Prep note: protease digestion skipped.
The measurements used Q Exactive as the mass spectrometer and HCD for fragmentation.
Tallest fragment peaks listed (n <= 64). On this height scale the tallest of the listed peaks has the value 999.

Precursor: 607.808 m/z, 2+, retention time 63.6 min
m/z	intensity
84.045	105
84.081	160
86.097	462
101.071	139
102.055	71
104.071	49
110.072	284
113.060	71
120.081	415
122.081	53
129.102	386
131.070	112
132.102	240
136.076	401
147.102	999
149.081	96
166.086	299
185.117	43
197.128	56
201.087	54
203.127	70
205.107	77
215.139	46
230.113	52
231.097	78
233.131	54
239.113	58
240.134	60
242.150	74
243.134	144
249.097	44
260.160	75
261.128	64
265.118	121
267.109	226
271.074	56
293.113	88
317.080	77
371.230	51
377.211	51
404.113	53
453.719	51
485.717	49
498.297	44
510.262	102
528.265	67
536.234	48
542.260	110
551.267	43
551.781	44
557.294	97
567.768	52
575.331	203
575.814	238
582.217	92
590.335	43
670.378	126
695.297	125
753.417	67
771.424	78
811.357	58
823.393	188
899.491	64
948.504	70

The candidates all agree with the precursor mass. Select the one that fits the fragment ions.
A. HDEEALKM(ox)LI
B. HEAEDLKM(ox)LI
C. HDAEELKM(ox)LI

Choice B, HEAEDLKM(ox)LI. b and y ions with a match: 6 for A, 8 for B and 6 for C.

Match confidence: secure
Assignments: 132.102 = y1 | 948.504 = y8 | 267.109 = b2 | 582.217 = b5 | 695.297 = b6 | 823.393 = b7 | 485.717 = b8 2+ | 542.260 = b9 2+ | 249.097 = b2-H2O | 239.113 = a2 | 84.045 = immonium E-H2O | 84.081 = immonium K-NH3 | 86.097 = immonium L/I | 102.055 = immonium E | 110.072 = immonium H